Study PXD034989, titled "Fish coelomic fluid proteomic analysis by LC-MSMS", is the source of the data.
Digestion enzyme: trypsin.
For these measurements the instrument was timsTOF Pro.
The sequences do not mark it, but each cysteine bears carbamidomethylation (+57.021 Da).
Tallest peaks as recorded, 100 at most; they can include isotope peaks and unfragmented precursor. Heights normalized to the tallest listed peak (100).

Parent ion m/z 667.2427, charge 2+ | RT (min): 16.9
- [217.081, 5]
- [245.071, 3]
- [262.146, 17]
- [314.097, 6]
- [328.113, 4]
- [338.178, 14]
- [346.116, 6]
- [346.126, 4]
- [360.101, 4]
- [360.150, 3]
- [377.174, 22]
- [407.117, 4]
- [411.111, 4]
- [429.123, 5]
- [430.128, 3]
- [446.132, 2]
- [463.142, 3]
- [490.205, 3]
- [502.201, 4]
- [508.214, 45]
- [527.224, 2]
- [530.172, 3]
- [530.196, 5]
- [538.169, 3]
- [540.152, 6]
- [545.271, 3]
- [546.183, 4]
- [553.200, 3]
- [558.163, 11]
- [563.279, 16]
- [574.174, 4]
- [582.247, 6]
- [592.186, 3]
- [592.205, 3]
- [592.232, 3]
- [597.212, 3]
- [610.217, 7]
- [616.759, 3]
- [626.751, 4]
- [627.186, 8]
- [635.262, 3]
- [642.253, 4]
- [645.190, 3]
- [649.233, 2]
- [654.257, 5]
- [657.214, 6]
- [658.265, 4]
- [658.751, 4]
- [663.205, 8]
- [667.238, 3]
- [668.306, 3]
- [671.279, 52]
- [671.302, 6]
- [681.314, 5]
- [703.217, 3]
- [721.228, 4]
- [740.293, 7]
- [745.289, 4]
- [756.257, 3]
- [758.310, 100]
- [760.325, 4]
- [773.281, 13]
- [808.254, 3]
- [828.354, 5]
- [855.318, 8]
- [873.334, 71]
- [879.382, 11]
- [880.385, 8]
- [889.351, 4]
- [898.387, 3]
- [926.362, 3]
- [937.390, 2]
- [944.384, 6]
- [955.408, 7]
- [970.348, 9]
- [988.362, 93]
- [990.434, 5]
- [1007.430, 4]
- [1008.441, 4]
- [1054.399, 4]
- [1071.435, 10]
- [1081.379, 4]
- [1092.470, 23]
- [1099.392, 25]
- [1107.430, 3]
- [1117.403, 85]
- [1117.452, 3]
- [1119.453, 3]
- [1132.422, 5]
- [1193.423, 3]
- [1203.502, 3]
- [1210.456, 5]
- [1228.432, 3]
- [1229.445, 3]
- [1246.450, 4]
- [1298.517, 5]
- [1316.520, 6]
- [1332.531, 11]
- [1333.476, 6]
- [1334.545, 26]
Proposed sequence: SEEDDSYMDSR
Assignment confidence: very high, 99%
Modified residues: none
Formula: C51H76N14O26S
Calculated mass: 1332.4776 Da
Backbone bonds with an ion: 9 of 10
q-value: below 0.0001
Precursor neutral mass: 1332.471 Da
Order taken from the database: S10-R11
Fragment matches:
262.146 → y2
377.174 → y3
508.214 → y4
671.279 → y5
758.310 → y6
873.334 → y7
988.362 → y8
1117.403 → y9
1246.450 → y10
217.081 → b2
346.126 → b3
663.205 → b6
360.150 → y3-NH3
490.205 → y4-H2O
654.257 → y5-NH3
740.293 → y6-H2O
855.318 → y7-H2O
970.348 → y8-H2O
1099.392 → y9-H2O
1228.432 → y10-H2O
328.113 → b3-H2O
558.163 → b5-H2O
645.190 → b6-H2O
808.254 → b7-H2O
667.238 → p++
1333.476 → p
360.101 → internal EDD
1229.445 → y10-H2O M+1
Likely co-fragmented peptide: NM[Oxidation]QDM[Oxidation]VEDYR/2 at m/z 666.76, with y2 338.178, y4 582.247, y5 681.314, y6 828.354, y8 1071.435